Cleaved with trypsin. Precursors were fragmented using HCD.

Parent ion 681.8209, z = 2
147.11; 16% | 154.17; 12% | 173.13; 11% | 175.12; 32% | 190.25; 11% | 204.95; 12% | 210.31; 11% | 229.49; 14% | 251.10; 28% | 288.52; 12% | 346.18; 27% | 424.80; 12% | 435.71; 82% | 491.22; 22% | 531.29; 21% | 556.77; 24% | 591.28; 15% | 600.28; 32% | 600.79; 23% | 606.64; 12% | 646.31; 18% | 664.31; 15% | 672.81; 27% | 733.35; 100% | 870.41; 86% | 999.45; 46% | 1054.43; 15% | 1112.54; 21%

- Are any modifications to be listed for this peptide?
  No, there is none to report.

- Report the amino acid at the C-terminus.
  R, that is, arginine.

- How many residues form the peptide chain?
  Residues: 11.

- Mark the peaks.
  175.12 = y1 | 531.29 = y4 | 646.31 = y5 | 733.35 = y6 | 870.41 = y7 | 435.71 = y7(2+) | 999.45 = y8 | 1112.54 = y9 | 556.77 = y9(2+) | 600.28 = y10(2+) | 251.10 = b2 | 491.22 = y8-18(2+) | 591.28 = y10-18(2+) | 346.18 = b3-18 | 672.81 = precursor-18(2+)

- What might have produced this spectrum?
  YSLEHSDNIER
ID confidence: confident, 99%

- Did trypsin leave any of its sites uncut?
  None present.